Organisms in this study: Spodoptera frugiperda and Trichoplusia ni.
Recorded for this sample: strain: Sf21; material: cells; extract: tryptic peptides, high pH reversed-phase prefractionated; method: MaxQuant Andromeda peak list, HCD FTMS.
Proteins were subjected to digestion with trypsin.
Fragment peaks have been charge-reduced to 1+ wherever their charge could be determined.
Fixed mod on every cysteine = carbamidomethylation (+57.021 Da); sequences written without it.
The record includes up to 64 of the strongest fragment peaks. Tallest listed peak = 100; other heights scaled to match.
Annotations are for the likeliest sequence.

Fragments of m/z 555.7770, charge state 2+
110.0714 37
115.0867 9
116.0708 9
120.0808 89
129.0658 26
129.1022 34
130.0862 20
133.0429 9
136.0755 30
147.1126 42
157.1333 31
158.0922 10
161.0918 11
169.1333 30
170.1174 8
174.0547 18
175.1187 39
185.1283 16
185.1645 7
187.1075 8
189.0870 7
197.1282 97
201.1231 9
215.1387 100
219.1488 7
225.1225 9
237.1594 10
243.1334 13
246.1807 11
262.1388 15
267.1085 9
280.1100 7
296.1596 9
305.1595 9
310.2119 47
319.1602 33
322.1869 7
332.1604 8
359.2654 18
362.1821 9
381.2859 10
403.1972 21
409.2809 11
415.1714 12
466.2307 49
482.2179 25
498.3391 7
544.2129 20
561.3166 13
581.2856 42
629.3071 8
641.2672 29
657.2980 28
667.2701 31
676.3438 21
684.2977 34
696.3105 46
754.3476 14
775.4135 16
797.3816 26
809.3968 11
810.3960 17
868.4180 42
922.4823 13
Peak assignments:
* 147.1126 = y1 +K
* 262.1388 = y2 +D
* 319.1602 = y3 +G
* 466.2307 = y4 +F
* 684.2977 = y5 +W[Dioxidation]
* 797.3816 = y6 +L
* 868.4180 = y7 +A
* 243.1334 = b2 +EI
* 129.1022 = y1-H2O
* 130.0862 = y1-NH3
* 667.2701 = y5-NH3
* 225.1225 = b2-H2O
* 296.1596 = b3-H2O
* 215.1387 = a2
* 403.1972 = int(ALW[Dioxidation])
* 120.0808 = imm. F
Assignment: EIALW[Dioxidation]FGDK
ID confidence: strong
Mods: dioxidation on W5
Calculated mass: 1109.5393 Da
Mass error: +0.1 ppm
Cleavages seen: 7 of 8
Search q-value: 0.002
Measured neutral mass: 1109.539 Da
Order not fixed by the main ion series: E1-I2